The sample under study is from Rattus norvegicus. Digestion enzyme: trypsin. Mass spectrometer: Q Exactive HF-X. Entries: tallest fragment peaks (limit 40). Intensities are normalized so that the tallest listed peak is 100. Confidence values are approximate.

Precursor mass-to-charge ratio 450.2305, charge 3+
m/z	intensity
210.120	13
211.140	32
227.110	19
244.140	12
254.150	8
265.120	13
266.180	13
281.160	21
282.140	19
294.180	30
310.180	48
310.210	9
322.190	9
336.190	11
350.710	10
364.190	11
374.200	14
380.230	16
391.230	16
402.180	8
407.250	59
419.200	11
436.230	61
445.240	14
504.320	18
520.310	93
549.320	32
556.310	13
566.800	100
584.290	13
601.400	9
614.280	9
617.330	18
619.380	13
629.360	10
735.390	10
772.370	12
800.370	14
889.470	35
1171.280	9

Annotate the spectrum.
y2 +FR at 322.190; y3 +N at 436.230; y4 +I at 549.320; y5 +W at 735.390; y7 +PG at 889.470; y7++ at 445.240; y9++ +SR at 566.800; y10++ +T at 617.330; b6 at 614.280; b7 +W at 800.370; y3-NH3 at 419.200; a7 at 772.370

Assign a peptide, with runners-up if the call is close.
{"DTSRPGWINFR": "almost certain, 99%"}

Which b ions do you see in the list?
b6 and b7.

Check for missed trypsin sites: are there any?
Count: 0.

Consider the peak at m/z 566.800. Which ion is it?
m/z 566.800 is labelled y9++, which refers to the last 9 residues (SRPGWINFR), charge 2+.

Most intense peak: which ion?
m/z 566.800: y9++, the last 9 residues (SRPGWINFR), charge 2+.